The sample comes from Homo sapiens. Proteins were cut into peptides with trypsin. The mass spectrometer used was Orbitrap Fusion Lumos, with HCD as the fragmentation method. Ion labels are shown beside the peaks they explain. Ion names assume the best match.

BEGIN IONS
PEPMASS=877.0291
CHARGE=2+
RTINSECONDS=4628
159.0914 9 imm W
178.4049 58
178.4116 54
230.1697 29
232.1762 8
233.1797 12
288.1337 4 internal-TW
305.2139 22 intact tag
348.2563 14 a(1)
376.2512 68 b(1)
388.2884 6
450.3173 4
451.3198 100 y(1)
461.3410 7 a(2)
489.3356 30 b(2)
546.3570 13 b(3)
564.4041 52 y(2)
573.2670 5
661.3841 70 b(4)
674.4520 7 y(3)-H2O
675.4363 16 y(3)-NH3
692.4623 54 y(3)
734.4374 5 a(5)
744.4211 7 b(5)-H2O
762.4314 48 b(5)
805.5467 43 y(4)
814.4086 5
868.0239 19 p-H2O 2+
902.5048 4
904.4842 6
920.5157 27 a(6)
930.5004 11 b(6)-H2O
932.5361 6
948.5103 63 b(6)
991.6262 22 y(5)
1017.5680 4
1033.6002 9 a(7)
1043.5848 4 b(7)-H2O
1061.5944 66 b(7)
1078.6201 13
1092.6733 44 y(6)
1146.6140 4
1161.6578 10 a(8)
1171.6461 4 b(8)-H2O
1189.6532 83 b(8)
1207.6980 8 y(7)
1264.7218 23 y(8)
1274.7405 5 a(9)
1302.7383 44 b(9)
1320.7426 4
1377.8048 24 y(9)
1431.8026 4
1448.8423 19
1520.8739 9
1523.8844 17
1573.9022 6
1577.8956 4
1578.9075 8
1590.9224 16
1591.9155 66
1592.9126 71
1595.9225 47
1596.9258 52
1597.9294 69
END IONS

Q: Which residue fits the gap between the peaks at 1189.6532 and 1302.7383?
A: The gap amounts to 113.0851; the matching residue is leucine or isoleucine (L/I) at residue mass 113.0841.

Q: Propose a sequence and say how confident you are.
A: [TMTpro]-ALGDTWLQIK[TMTpro] (very high, 99%)

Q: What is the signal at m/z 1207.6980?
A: The signal at m/z 1207.6980 corresponds to y(7), namely the last 7 residues (DTWLQIK), charge 1+.